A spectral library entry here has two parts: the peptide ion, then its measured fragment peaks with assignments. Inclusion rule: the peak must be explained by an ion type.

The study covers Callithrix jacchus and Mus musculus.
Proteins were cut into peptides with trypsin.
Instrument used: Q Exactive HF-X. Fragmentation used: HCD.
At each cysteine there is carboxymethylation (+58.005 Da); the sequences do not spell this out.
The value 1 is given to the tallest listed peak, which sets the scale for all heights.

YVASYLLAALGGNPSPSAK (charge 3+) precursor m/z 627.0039
[1069.558,0.076] "y(12)" | [998.515,0.107] "y(11)" | [927.487,0.216] "y(10)" | [881.464,0.063] "b(8)"
[814.405,1.000] "y(9)" | [810.441,0.106] "b(7)" | [757.381,0.211] "y(8)" | [700.358,0.114] "y(7)"
[697.350,0.130] "b(6)" | [679.338,0.084] "b(6)-H2O" | [586.318,0.644] "y(6)" | [568.307,0.060] "y(6)-H2O"
[566.263,0.079] "b(5)-H2O" | [489.264,0.100] "y(5)" | [435.223,0.115] "internal-ASYL" | [402.233,0.655] "y(4)"
[384.224,0.070] "y(4)-H2O" | [364.187,0.059] "internal-SYL" | [342.175,0.062] "y(7)-NH3²⁺" | [334.176,0.070] "b(3)"
[263.139,0.267] "b(2)" | [235.144,0.781] "a(2)" | [229.095,0.077] "internal-GGN" | [185.129,0.084] "internal-LA"
[185.093,0.061] "internal-PS" | [171.113,0.064] "internal-VA" | [157.134,0.071] "internal-LA-CO" | [136.075,0.867] "imm(Y)"
P(correct): 99%

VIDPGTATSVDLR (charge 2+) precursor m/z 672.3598
[1131.560,0.182] "y(11)" | [1016.534,0.648] "y(10)" | [919.479,0.224] "y(9)" | [761.416,0.277] "y(7)"
[690.374,0.284] "y(6)" | [328.187,0.255] "b(3)" | [288.202,0.984] "y(2)" | [213.159,0.283] "b(2)"
[185.165,1.000] "a(2)" | [175.119,0.789] "y(1)"
P(correct): 99%

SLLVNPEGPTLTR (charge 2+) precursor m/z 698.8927
[1083.582,0.185] "y(10)" | [984.511,0.581] "y(9)" | [870.467,1.000] "y(8)" | [644.372,0.367] "y(6)"
[314.207,0.729] "b(3)" | [201.125,0.858] "b(2)" | [175.119,0.356] "y(1)" | [173.128,0.334] "a(2)"
P(correct): 99%

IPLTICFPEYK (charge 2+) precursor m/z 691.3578
[1171.575,0.194] "y(9)" | [1058.486,0.458] "y(8)" | [957.436,0.157] "y(7)" | [844.352,0.291] "y(6)"
[683.339,0.094] "y(5)" | [536.270,0.485] "y(4)" | [425.276,0.094] "b(4)" | [407.264,0.135] "b(4)-H2O"
[312.191,0.264] "internal-PLT" | [310.175,0.372] "y(2)" | [294.179,0.171] "internal-PLT-H2O" | [227.103,0.102] "internal-PE"
[215.139,0.130] "internal-LT" | [211.144,0.800] "b(2)" | [187.144,0.073] "internal-LT-CO" | [183.149,1.000] "a(2)"
[147.113,0.219] "y(1)" | [136.075,0.226] "imm(Y)" | [130.086,0.110] "y(1)-NH3" | [129.102,0.269] "y(1)-H2O"
[120.081,0.515] "imm(F)"
P(correct): 99%